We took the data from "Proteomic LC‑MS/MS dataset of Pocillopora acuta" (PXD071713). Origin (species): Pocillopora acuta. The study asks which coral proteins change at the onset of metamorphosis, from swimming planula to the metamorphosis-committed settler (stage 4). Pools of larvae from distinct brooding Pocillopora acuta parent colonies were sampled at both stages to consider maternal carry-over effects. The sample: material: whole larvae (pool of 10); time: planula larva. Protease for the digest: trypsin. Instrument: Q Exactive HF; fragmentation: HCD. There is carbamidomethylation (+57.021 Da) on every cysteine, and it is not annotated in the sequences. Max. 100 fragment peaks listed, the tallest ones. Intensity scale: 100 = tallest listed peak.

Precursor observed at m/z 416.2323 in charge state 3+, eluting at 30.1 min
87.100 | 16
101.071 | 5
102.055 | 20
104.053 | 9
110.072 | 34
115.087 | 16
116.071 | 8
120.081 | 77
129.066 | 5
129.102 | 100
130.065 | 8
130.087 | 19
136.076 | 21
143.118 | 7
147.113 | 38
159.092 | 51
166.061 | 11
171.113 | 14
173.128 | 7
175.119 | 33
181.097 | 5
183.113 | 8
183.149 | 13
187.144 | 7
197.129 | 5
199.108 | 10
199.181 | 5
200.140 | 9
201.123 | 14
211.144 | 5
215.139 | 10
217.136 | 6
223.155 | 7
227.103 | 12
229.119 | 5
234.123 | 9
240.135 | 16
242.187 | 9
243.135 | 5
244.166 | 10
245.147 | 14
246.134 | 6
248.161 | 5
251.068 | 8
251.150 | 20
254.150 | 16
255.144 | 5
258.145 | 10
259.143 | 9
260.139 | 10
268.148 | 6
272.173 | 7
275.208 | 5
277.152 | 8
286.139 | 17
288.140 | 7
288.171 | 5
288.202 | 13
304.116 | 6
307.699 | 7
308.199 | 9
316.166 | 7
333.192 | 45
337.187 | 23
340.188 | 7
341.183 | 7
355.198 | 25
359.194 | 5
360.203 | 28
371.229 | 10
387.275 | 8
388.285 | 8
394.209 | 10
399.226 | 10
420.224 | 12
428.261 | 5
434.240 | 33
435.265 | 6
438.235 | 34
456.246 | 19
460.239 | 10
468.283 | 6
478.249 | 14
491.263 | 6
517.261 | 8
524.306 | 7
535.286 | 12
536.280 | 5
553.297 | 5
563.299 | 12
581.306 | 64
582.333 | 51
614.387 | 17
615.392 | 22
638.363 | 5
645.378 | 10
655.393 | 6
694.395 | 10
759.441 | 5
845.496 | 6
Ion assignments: 102.055 = a1 | 120.081 = Imm-F | 129.102 = y1-H2O | 130.087 = y1-NH3 | 147.113 = y1 | 159.092 = Imm-W | 240.135 = b2-H2O | 258.145 = b2 | 268.148 = b5-H2O²⁺ | 277.152 = b5²⁺ | 316.166 = y2-NH3 | 333.192 = y2 | 337.187 = b3-H2O | 355.198 = b3 | 434.240 = y3 | 438.235 = b4-H2O | 456.246 = b4 | 535.286 = b5-H2O | 553.297 = b5 | 563.299 = y4-H2O | 581.306 = y4 | 694.395 = y5
Rank 1: EKPTPIFTWK
Assignment confidence: confident
Error: -0.6 ppm; Matched intensity: 44%; Observed mass: 1245.675 Da; Order not fixed by the main ion series: E1-K2